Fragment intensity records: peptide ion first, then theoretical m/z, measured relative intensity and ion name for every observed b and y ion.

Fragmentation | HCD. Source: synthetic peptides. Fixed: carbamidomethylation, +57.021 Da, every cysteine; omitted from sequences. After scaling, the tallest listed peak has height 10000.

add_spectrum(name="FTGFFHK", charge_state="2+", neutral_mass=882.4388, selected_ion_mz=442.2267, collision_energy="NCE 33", peakList=[(147.11, 1899, "y(1)"), (249.12, 2100, "b(2)"), (284.17, 8701, "y(2)"), (306.14, 1000, "b(3)"), (318.17, 300, "y(5)^2"), (368.69, 1000, "y(6)^2"), (431.24, 3501, "y(3)"), (453.21, 300, "b(4)"), (578.31, 1600, "y(4)"), (600.28, 300, "b(5)"), (635.33, 10000, "y(5)"), (736.38, 7900, "y(6)")])

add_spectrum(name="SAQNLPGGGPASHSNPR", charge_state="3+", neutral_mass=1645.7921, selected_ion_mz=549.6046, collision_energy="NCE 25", peakList=[(159.08, 300, "b(2)"), (287.14, 200, "b(3)"), (401.18, 300, "b(4)"), (490.24, 200, "y(10)^2"), (514.26, 1000, "b(5)"), (518.75, 400, "y(11)^2"), (567.28, 10000, "y(12)^2"), (623.82, 800, "y(13)^2"), (680.84, 900, "y(14)^2"), (736.85, 200, "b(16)^2"), (744.87, 200, "y(15)^2")])

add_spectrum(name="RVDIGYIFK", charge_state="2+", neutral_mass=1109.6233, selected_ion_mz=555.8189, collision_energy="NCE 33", peakList=[(147.11, 4800, "y(1)"), (294.18, 6401, "y(2)"), (352.69, 100, "b(6)^2"), (371.20, 1899, "b(3)"), (407.27, 700, "y(3)"), (484.29, 500, "b(4)"), (541.31, 3000, "b(5)"), (627.35, 300, "y(5)"), (704.37, 10000, "b(6)"), (740.43, 700, "y(6)"), (817.46, 8599, "b(7)"), (855.46, 200, "y(7)"), (964.53, 2800, "b(8)")])

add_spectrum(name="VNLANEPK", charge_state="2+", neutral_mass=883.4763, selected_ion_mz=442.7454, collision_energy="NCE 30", peakList=[(147.11, 400, "y(1)"), (214.12, 7002, "b(2)"), (244.17, 7300, "y(2)"), (327.20, 700, "b(3)"), (336.19, 300, "y(6)^2"), (373.21, 400, "y(3)"), (393.21, 200, "y(7)^2"), (487.25, 3601, "y(4)"), (558.29, 7402, "y(5)"), (671.37, 10000, "y(6)"), (785.42, 6602, "y(7)")])

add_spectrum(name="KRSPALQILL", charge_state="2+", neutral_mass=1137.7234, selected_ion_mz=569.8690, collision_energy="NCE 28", peakList=[(132.10, 200, "y(1)"), (245.19, 1700, "y(2)"), (327.21, 100, "b(6)^2"), (358.27, 200, "y(3)"), (391.24, 3401, "b(7)^2"), (447.78, 10000, "b(8)^2"), (469.29, 200, "b(4)"), (486.33, 100, "y(4)"), (504.32, 4299, "b(9)^2"), (540.33, 300, "b(5)"), (653.41, 1100, "b(6)"), (767.50, 200, "y(7)"), (781.47, 2700, "b(7)"), (894.55, 3501, "b(8)"), (1007.64, 300, "b(9)")])

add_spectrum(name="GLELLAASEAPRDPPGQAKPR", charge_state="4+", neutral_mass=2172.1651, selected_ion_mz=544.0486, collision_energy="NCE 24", peakList=[(171.11, 2800, "b(2)"), (300.16, 2800, "b(3)"), (406.89, 200, "y(11)^3"), (413.24, 1899, "b(4)"), (425.75, 5698, "y(8)^2"), (430.57, 400, "y(12)^3"), (471.30, 100, "y(4)"), (473.59, 400, "y(13)^3"), (502.60, 2200, "y(14)^3"), (526.28, 4700, "y(15)^3"), (526.32, 1000, "b(5)"), (549.96, 10000, "y(16)^3"), (587.65, 5298, "y(17)^3"), (597.36, 500, "b(6)"), (609.84, 1300, "y(11)^2"), (625.35, 2100, "y(18)^3"), (645.36, 900, "y(12)^2"), (662.35, 800, "b(13)^2"), (668.36, 900, "y(19)^3"), (709.88, 600, "y(13)^2"), (710.88, 200, "b(14)^2"), (753.39, 1801, "y(14)^2"), (788.91, 1801, "y(15)^2"), (824.43, 2000, "y(16)^2"), (850.49, 200, "y(8)"), (880.97, 400, "y(17)^2")])

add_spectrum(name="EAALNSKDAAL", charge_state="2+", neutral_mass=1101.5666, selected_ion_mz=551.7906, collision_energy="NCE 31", peakList=[(132.10, 8501, "y(1)"), (201.09, 6602, "b(2)"), (203.14, 3501, "y(2)"), (272.12, 5298, "b(3)"), (416.23, 500, "y(8)^2"), (517.30, 1899, "y(5)"), (604.33, 3999, "y(6)"), (718.37, 10000, "y(7)"), (829.41, 1300, "b(8)"), (831.46, 3601, "y(8)"), (900.44, 1899, "b(9)"), (902.49, 2900, "y(9)"), (971.48, 1500, "b(10)")])

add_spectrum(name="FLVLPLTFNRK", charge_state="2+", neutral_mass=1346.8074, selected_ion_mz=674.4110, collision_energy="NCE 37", peakList=[(261.16, 10000, "b(2)"), (303.21, 100, "y(2)"), (360.23, 2400, "b(3)"), (389.73, 100, "y(6)^2"), (417.26, 200, "y(3)"), (438.26, 1300, "y(7)^2"), (494.80, 200, "y(8)^2"), (564.33, 400, "y(4)"), (665.37, 1400, "y(5)"), (778.46, 900, "y(6)"), (875.51, 8599, "y(7)"), (988.59, 1700, "y(8)"), (1087.66, 1200, "y(9)")])

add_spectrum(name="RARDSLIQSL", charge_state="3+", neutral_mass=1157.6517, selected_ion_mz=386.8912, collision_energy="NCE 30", peakList=[(132.10, 3601, "y(1)"), (219.13, 2800, "y(2)"), (250.14, 2900, "b(4)^2"), (293.66, 2200, "b(5)^2"), (350.20, 7402, "b(6)^2"), (406.74, 10000, "b(7)^2"), (470.77, 9902, "b(8)^2"), (499.27, 700, "b(4)"), (514.29, 2600, "b(9)^2"), (586.31, 100, "b(5)"), (699.39, 600, "b(6)"), (812.47, 600, "b(7)"), (940.53, 100, "b(8)")])

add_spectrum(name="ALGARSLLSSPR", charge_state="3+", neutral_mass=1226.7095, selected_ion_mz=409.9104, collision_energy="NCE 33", peakList=[(175.12, 300, "y(1)"), (185.13, 400, "b(2)"), (272.17, 300, "y(2)"), (359.20, 200, "y(3)"), (446.24, 1200, "y(4)"), (493.79, 200, "y(9)^2"), (522.30, 10000, "y(10)^2"), (556.32, 100, "b(6)"), (559.32, 600, "y(5)"), (578.84, 1200, "y(11)^2"), (669.40, 200, "b(7)"), (672.40, 200, "y(6)"), (759.44, 400, "y(7)")])

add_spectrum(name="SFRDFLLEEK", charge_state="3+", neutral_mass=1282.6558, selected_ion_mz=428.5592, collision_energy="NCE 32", peakList=[(147.11, 3301, "y(1)"), (235.11, 700, "b(2)"), (253.62, 800, "b(4)^2"), (259.64, 600, "y(4)^2"), (276.16, 5601, "y(2)"), (383.70, 100, "b(6)^2"), (391.21, 1899, "b(3)"), (405.20, 2900, "y(3)"), (506.24, 8198, "b(4)"), (518.28, 9800, "y(4)"), (525.28, 800, "y(8)^2"), (598.82, 600, "y(9)^2"), (631.37, 1200, "y(5)"), (653.30, 10000, "b(5)"), (766.39, 4099, "b(6)"), (879.47, 200, "b(7)")])